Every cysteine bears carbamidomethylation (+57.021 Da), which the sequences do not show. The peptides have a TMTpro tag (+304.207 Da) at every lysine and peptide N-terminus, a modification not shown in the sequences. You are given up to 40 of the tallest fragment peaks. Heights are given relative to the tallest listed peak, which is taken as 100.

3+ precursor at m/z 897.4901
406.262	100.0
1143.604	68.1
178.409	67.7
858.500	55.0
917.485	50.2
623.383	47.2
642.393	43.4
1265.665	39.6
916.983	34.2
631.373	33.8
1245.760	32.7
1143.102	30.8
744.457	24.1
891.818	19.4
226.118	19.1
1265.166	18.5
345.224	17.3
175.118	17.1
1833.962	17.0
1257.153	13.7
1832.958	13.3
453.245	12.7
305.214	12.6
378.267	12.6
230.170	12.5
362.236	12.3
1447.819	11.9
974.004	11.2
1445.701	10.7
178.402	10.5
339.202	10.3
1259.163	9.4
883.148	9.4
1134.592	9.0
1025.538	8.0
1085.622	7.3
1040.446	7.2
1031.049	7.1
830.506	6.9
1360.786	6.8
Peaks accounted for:
175.118,y1
345.224,y3
642.393,y6
1245.760,y9
623.383,y9²⁺
1360.786,y10
1447.819,y11
1832.958,y14
916.983,y14²⁺
974.004,y15²⁺
1143.102,y18²⁺
406.262,b1
631.373,b3
744.457,b4
858.500,b5
1445.701,b10
1134.592,y18-NH3²⁺
378.267,a1
830.506,a5
891.818,prec-NH3³⁺
226.118,int. PQ
339.202,int. PQL
453.245,int. PQLN
305.214,whole tag
917.485,y14²⁺ iso1
1143.604,y18²⁺ iso1
1833.962,y14 iso1
Peptide: TPQLNPCQSDGNKPTVGIR
P(correct): 0.99
Modifications: only the fixed ones
Calculated mass: 2689.4467 Da
Precursor error: +0.7 ppm
Protein: Mediator of RNA polymerase II transcription subunit 12 (MED12, Q93074)
Position in protein: 1182-1200
Order taken from the database: P2-Q3, P6-Q8, G11-K13, P14-V16, G17-I18

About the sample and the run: In terms of species, the sample is from Homo sapiens. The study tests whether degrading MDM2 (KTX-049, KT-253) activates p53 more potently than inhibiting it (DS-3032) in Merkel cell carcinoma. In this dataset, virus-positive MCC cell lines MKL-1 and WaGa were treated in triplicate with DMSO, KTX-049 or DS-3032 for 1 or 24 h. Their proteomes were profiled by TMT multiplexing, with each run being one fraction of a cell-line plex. Protease for the digest: trypsin. Setup: Orbitrap Fusion Lumos, HCD.